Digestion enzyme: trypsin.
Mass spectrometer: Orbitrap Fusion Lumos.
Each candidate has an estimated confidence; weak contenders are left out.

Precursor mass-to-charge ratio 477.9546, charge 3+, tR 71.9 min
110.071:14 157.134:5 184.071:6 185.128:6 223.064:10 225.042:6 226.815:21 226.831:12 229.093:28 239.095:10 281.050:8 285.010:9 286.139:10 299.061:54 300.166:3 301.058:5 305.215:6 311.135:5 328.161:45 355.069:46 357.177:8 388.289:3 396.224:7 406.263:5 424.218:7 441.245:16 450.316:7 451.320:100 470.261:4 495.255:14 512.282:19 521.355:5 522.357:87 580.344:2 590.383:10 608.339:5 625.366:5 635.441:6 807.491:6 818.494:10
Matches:
- NNVLALGDLAK[+304.2071] [0.99]
Modified residues: a TMTpro tag on K11 | Elemental formula: C57[13C]7H111N15[15N]2O19 | Monoisotopic mass: 1430.8418 Da | Bond coverage: 8 of 10 | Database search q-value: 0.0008 | Precursor neutral mass: 1430.842 Da | Stretches of unproven order: G7-D8
Fragment annotation: y1 = 451.320, y2 = 522.357, y3 = 635.441, y5 = 807.491, b2 = 229.093, b3 = 328.161, b4 = 441.245, b5 = 512.282, b6 = 625.366, b3-NH3 = 311.135, b4-NH3 = 424.218, b5-NH3 = 495.255, b6-NH3 = 608.339, a3 = 300.166, int. LA-CO = 157.134, int. LA = 185.128, int. LGD = 286.139, int. ALGD = 357.177, tag ion = 305.215